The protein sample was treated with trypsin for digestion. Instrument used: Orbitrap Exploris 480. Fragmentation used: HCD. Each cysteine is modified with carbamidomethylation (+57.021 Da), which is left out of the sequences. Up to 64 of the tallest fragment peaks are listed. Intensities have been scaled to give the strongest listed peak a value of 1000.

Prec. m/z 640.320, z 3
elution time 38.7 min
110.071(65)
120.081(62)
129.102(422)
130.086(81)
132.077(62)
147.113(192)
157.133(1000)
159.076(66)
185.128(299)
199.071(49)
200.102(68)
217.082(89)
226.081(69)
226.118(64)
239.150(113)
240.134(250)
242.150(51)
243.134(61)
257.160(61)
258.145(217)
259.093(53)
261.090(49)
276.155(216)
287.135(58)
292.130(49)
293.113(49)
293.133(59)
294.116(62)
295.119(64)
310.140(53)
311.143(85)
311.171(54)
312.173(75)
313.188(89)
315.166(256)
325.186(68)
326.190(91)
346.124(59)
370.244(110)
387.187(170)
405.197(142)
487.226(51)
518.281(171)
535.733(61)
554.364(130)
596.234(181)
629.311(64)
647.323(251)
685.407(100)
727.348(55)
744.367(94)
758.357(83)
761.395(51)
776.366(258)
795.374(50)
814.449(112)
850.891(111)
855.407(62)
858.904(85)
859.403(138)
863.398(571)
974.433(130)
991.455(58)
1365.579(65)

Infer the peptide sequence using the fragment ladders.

Neutral precursor mass: 1917.938 Da, from m/z 640.320 at charge 3+.

Series: y; read from: C-terminus; start: water plus a proton (19.018):
y1 147.113: +128.095 = K
y2 276.155: +129.042 = E
y3 405.197: +129.042 = E
y4 518.281: +113.084 = L/I
y5 647.323: +129.042 = E
y6 776.366: +129.043 = E
y7 863.398: +87.032 = S
y8 991.455: +128.057 = Q
y? 1365.579: +374.124 = an open gap
Between the last y ion and the whole peptide (MH+): 553.37 = an open gap

The b ladder begins at 1.007 (a proton) and is read from the N-terminus:
b2 185.128: +184.121 = possibly A + L/I
b3 313.188: +128.060 = Q
b5 554.364: +241.176 = possibly K + L/I
b6 685.407: +131.043 = M
b7 814.449: +129.042 = E

From b 814.449, y 991.455 and the neutral mass: 114.05 = N

The steps fix (184.121 Da)Q(241.176 Da)MENQSEELEEK, where a mass stands for residues that they leave open. L is written for L/I.

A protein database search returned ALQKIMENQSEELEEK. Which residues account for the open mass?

AL weighs 184.121, for the gap of 184.121.
KI weighs 241.179, for the gap of 241.176.
Total: 1917.935 Da calculated, 1917.938 Da from the precursor.

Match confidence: 0.99
What each peak is:
* 129.102 = y1-H2O
* 130.086 = y1-NH3
* 147.113 = y1
* 157.133 = a2
* 185.128 = b2
* 199.071 = internal SE-H2O
* 217.082 = internal SE
* 242.150 = internal LQ
* 243.134 = internal EL
* 257.160 = internal QK
* 258.145 = y2-H2O
* 259.093 = internal EE
* 261.090 = internal ME
* 276.155 = y2
* 313.188 = b3
* 346.124 = internal SEE
* 370.244 = internal LQK
* 387.187 = y3-H2O
* 405.197 = y3
* 487.226 = y8-H2O^2
* 518.281 = y4
* 554.364 = b5
* 629.311 = y5-H2O
* 647.323 = y5
* 685.407 = b6
* 758.357 = y6-H2O
* 776.366 = y6
* 795.374 = y13-NH3^2
* 814.449 = b7
* 858.904 = y14-H2O^2
* 859.403 = y14-NH3^2
* 863.398 = y7
* 974.433 = y8-NH3
* 991.455 = y8
* 1365.579 = y11